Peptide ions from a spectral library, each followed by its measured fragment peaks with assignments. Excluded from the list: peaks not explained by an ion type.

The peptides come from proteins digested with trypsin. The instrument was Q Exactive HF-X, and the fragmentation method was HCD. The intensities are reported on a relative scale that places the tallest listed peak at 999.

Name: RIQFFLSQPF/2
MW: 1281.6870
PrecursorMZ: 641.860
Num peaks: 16
101.073 30 immonium Q
120.083 107 immonium F
166.088 68 y1
263.142 999 y2
374.178 37 y3-NH3
398.256 32 b3
545.328 69 b4
692.396 110 b5
777.483 39 a6
788.450 26 b6-NH3
805.483 94 b6
864.518 23 a7
874.505 38 b7-H2O
892.513 81 b7
992.580 250 a8
1020.576 399 b8
Confidence: 99%

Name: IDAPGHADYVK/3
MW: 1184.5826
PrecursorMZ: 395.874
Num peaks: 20
110.073 135 immonium H
129.104 437 y1-H2O
130.088 333 y1-NH3
136.077 225 immonium Y
147.115 551 y1
201.126 191 a2
229.121 172 b2
292.145 56 int(PGH)
363.183 58 int(APGH)
366.692 276 y6²⁺
409.251 115 y3
443.730 999 y8²⁺
478.212 157 int(PGHAD)
479.251 142 y9²⁺
536.764 64 y10²⁺
595.316 147 y5
641.272 122 int(PGHADY)
732.375 115 y6
789.397 219 y7
886.454 200 y8
Confidence: 99%

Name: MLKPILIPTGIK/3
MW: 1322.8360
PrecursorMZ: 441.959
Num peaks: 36
104.055 103 immonium M
129.104 213 y1-H2O
130.088 40 y1-NH3
147.115 93 y1
171.115 35 int(GI)
183.152 81 int(PI-CO)
199.110 43 int(PT)
199.183 52 int(IL-CO)
211.147 91 int(PI)
217.140 101 a2
227.179 41 int(IL)
238.121 58 int(PTG-H2O)
245.135 55 b2
249.163 140 y5-H2O²⁺
256.132 140 int(PTG)
258.166 318 y5²⁺
260.201 30 y2
317.223 131 y3
324.232 168 int(PIL)
339.244 42 int(LKP)
348.732 27 b6²⁺
369.218 151 int(IPTG)
418.271 158 y4
437.319 34 int(PILI)
452.328 176 int(LKPI)
476.322 27 y9²⁺
497.313 89 y5-H2O
515.325 999 y5
583.372 125 b5
628.411 90 y6
668.466 34 a6
678.440 30 b6-H2O
696.456 561 b6
741.495 35 y7
809.544 34 b7
951.632 37 y9
Confidence: 99%